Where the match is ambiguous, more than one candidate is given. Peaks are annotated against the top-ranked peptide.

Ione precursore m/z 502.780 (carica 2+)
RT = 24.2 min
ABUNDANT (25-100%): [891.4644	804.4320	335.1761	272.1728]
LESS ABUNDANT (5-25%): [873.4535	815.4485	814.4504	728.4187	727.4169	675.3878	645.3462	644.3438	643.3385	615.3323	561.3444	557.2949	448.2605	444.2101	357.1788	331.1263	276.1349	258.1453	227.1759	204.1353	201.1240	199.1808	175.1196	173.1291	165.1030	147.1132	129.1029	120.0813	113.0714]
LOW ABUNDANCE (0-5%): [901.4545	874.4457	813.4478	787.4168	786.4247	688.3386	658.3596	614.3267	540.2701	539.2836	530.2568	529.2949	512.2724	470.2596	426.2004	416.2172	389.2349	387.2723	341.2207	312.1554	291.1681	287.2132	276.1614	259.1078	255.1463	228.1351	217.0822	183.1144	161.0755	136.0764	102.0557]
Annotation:
  102.06 imm(E)
  129.10 y1-H2O
  147.11 y1
  173.13 a2
  183.11 b2-H2O
  199.18 LL-CO internal
  201.12 b2
  204.14 y2
  217.08 SE internal
  227.18 LL internal
  228.14 NL internal
  312.16 b3-H2O
  331.13 SEN internal
  335.18 y3
  341.22 NLL internal
  357.18 ENL internal
  416.22 a4
  426.20 b4-H2O
  444.21 b4
  448.26 y4
  470.26 ENLL internal
  539.28 b5-H2O
  540.27 b5-NH3
  557.29 b5
  561.34 y5
  658.36 y6-NH3
  675.39 y6
  786.42 y7-H2O
  804.43 y7
  873.45 y8-H2O
  891.46 y8
Sequences that fit:
  ISENLLMGK (0.99)
Chemical formula: C43H77N11O14S | Monoisotopic mass: 1003.5372 Da | Explained intensity: 64% | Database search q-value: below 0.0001 | Protein: DUF1844 domain-containing protein (DVU_0493, Q72ES6) | Residues: 53-61 | Taxon: Nitratidesulfovibrio vulgaris | Observed mass: 1003.545 Da | Residues the ladder does not order: none

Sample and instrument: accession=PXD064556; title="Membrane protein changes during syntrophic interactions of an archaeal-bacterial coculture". Organisms in this study: Nitratidesulfovibrio vulgaris str. Hildenborough and Methanococcus maripaludis S2. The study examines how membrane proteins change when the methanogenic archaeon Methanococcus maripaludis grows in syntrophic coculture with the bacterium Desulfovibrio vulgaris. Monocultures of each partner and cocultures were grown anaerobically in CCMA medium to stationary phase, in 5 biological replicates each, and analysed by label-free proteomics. Proteins were subjected to digestion with trypsin. For these measurements the instrument was Orbitrap Exploris 480 and fragmentation was done by HCD.